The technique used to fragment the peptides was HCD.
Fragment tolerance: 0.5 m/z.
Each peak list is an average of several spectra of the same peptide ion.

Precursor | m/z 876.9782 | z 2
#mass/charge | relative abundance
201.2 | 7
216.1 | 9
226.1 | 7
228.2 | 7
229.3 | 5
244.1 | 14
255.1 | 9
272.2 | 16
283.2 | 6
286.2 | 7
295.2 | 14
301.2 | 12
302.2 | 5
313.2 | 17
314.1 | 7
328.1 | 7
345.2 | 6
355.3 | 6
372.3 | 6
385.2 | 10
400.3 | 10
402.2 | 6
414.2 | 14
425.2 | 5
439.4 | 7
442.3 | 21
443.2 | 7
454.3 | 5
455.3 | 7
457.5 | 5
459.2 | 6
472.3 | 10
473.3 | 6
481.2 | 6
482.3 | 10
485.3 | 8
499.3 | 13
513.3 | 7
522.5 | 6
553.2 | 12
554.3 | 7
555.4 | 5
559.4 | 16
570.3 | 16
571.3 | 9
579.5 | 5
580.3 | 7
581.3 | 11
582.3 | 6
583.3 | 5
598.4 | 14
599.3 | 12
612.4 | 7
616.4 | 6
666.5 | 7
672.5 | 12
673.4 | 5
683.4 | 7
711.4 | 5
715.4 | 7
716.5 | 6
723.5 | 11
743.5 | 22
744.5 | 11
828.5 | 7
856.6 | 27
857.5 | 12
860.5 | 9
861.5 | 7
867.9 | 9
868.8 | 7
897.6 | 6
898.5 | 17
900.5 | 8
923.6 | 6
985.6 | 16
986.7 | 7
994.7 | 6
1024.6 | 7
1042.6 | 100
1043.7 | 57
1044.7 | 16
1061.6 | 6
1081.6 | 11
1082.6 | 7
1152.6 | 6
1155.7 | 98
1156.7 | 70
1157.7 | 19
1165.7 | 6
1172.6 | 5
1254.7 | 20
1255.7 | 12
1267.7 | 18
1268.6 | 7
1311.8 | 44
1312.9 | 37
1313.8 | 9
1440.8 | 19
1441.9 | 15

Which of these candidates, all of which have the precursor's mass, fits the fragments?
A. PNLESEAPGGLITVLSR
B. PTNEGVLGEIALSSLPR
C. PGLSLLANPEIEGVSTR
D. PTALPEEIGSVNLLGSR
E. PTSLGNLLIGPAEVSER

(B)
Matched b and y ions by option: 2 for A, 21 for B, 5 for C, 1 for D and 4 for E.

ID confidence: 99%
Annotated peaks:
- 272.2: y2
- 385.2: y3
- 472.3: y4
- 559.4: y5
- 672.5: y6
- 743.5: y7
- 856.6: y8
- 985.6: y9
- 1042.6: y10
- 1155.7: y11
- 1254.7: y12
- 1311.8: y13
- 1440.8: y14
- 828.5: y16++
- 313.2: b3
- 442.3: b4
- 499.3: b5
- 598.4: b6
- 711.4: b7
- 897.6: b9
- 1081.6: b11
- 255.1: y2-NH3
- 454.3: y4-H2O
- 455.3: y4-NH3
- 1024.6: y10-H2O
- 295.2: b3-H2O
- 425.2: b4-NH3
- 481.2: b5-H2O
- 482.3: b5-NH3
- 580.3: b6-H2O
- 581.3: b6-NH3
- 414.2: a4
- 570.3: a6
- 683.4: a7
- 867.9: prec-H2O++
- 443.2: b4 M+1
- 673.4: y6 M+1
- 744.5: y7 M+1
- 857.5: y8 M+1
- 986.7: y9 M+1
- 1043.7: y10 M+1
- 1082.6: b11 M+1
- 1156.7: y11 M+1
- 1255.7: y12 M+1
- 1312.9: y13 M+1
- 1441.9: y14 M+1